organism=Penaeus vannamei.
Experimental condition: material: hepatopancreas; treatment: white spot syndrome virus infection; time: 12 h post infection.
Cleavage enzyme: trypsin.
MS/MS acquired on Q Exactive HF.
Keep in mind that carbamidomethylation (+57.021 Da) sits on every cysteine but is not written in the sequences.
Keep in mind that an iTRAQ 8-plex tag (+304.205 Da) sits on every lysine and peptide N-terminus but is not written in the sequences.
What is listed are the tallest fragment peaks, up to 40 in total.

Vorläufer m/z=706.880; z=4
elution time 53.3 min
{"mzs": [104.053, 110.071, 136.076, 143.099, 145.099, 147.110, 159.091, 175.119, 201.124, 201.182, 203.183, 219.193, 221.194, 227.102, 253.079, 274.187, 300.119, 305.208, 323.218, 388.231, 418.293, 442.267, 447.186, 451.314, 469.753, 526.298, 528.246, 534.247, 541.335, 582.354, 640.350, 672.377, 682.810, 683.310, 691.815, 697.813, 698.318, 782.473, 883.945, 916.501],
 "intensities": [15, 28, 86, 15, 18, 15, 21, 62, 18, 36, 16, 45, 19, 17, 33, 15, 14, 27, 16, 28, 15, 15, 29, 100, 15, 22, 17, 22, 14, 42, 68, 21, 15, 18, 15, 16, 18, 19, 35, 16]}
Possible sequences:
1. RADYQLIDISDDGYLSLMK 90%
Mods: only the fixed ones | Molecular formula: C111[13C]14H202N30[15N]2O39S | Matched intensity: 37% | Backbone bonds with an ion: 7 of 18 | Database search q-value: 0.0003 | Protein: Eukaryotic translation initiation factor 5A (C7M84_016357, M9WSX9) | Protein's organism: Penaeus vannamei | Precursor neutral mass: 2823.491 Da
Annotated peaks: y1 = 451.31, y2 = 582.35, y4 = 782.47, b5(2+) = 469.75, b6(2+) = 526.30, b8(2+) = 640.35, b13(2+) = 883.95, immonium M = 104.05, immonium Y = 136.08